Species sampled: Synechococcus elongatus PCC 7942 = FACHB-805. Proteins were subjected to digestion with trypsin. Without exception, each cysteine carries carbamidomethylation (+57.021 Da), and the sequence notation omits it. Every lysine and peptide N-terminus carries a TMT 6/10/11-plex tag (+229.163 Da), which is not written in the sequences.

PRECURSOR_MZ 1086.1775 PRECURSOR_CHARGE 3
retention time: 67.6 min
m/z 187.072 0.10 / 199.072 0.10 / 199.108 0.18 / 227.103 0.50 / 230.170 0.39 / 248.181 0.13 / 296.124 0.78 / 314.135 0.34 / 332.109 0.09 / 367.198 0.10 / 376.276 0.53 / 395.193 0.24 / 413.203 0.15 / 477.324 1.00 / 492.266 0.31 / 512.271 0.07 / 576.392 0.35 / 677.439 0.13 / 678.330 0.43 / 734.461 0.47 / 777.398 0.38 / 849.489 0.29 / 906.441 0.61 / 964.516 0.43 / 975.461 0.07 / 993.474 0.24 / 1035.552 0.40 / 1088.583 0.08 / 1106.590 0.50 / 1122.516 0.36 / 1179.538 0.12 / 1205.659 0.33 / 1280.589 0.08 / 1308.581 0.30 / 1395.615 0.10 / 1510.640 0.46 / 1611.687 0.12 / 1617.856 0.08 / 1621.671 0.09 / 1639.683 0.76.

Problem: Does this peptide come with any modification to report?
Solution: No modification to report.

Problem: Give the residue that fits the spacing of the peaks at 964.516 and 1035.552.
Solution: The gap is 71.036, which matches alanine (A), residue mass 71.037.

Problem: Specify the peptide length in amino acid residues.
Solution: A total of 27 residues.

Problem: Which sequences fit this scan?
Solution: FDGEVESEGESDEPESVVAADDGTVTK 99%

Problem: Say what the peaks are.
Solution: 187.072 internal GE, 199.108 internal EP-CO, 227.103 internal EP, 230.170 whole tag, 296.124 internal PES-H2O, 314.135 internal PES, 332.109 internal ESD, 376.276 y1, 413.203 internal PESV, 477.324 y2, 492.266 b2, 512.271 internal PESVV, 576.392 y3, 677.439 y4, 678.330 b4, 734.461 y5, 777.398 b5, 849.489 y6, 906.441 b6, 964.516 y7, 975.461 b7-H2O, 993.474 b7, 1035.552 y8, 1088.583 y9-H2O, 1106.590 y9, 1122.516 b8, 1179.538 b9, 1205.659 y10, 1280.589 a10, 1308.581 b10, 1395.615 b11, 1510.640 b12, 1611.687 a13, 1617.856 y14, 1621.671 b13-H2O, 1639.683 b13

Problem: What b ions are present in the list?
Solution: b2, b4, b5, b6, b7, b8, b9, b10, b11, b12 and b13.

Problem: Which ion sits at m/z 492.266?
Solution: The m/z 492.266 peak is b2, meaning the first 2 residues (FD), charge 1+.